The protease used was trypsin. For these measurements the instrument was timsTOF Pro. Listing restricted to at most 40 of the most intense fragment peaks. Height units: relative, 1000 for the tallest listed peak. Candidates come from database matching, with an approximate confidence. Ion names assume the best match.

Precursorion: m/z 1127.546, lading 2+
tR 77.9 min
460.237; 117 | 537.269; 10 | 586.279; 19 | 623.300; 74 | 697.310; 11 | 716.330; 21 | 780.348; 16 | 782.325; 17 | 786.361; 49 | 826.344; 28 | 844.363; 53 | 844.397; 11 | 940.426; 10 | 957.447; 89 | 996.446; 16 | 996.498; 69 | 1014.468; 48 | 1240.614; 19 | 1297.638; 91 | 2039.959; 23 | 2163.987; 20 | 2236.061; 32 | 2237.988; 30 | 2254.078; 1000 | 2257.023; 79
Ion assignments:
460.237 y4
623.300 y5 +Y
786.361 y6 +Y
996.498 y8 +PI
1240.614 y10 +PF
1297.638 y11 +G
2039.959 y17
586.279 b5
844.363 b7 +EE
957.447 b8 +L
1014.468 b9 +G
697.310 b6-18
940.426 b8-17
2254.078 precursor
537.269 internal PIYY
Assignment: LTNQEEELGPFPIYYPSEK
Confidence: high
Modifications: none
Chemical formula: C104H152N22O34
Share of listed intensity explained: 86%
Cleavages seen: 9 of 18
From protein: Activated leukocyte cell adhesion molecule a (alcama, A0A8C9ZL57)
Position in protein: 236-254
Neutral mass: 2253.077 Da